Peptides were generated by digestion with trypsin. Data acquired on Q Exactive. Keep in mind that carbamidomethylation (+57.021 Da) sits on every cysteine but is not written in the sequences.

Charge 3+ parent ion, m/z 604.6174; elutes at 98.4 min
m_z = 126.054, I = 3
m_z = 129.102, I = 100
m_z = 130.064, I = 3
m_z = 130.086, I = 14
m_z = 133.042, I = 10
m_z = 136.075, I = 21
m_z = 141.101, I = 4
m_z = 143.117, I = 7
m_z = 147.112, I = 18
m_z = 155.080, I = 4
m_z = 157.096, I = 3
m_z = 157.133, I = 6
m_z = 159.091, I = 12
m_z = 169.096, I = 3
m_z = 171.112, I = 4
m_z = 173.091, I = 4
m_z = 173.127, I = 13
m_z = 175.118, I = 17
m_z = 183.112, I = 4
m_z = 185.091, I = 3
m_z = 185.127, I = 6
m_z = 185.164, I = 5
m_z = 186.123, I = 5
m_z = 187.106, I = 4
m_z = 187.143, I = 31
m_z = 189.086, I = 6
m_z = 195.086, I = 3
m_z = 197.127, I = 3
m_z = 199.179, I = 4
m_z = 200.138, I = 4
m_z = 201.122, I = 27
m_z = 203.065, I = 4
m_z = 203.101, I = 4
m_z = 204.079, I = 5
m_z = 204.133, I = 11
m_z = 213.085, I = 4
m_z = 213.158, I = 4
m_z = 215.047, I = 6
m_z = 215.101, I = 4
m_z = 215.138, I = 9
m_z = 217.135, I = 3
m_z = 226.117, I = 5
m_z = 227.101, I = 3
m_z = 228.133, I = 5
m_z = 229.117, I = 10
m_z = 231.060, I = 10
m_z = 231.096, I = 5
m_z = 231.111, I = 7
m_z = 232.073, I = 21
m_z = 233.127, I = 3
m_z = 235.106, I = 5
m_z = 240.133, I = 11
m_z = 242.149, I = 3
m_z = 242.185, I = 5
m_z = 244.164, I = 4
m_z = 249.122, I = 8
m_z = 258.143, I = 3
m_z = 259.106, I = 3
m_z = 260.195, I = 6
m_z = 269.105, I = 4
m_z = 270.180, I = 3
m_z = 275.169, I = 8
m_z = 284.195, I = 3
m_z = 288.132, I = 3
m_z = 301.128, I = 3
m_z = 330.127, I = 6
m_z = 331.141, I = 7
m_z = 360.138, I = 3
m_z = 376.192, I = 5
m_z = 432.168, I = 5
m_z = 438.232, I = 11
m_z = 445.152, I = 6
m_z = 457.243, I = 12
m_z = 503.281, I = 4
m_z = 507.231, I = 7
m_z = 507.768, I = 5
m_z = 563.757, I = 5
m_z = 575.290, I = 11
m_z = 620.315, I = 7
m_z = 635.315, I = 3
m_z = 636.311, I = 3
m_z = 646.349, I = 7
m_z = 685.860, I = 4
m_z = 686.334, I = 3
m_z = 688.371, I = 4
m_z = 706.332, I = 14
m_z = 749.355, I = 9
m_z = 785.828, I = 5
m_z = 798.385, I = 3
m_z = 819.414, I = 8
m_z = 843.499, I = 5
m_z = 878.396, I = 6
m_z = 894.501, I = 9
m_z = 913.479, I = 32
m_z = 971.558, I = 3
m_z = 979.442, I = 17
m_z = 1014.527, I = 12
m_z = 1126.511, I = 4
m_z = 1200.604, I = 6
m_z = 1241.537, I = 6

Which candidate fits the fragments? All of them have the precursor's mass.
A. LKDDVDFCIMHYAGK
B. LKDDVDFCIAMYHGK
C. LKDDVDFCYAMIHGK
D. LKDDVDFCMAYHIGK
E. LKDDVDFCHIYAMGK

Answer: A
The b and y ion matches total 14 for A, 11 for B, 10 for C, 11 for D and 10 for E.

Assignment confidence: confident
Matched peaks: 129.102 (y1-18); 130.086 (y1-17); 133.042 (immonium C(cam)); 136.075 (immonium Y); 147.112 (y1); 186.123 (y2-18); 187.106 (y2-17); 204.133 (y2); 242.185 (b2); 258.143 (y3-17); 275.169 (y3); 330.127 (int(DDV)); 432.168 (int(MHY)); 438.232 (y4); 445.152 (int(DDVD)); 563.757 (y9^2); 575.290 (y5); 686.334 (b6); 706.332 (y6); 785.828 (y13^2); 819.414 (y7); 979.442 (y8); 1126.511 (y9); 1241.537 (y10)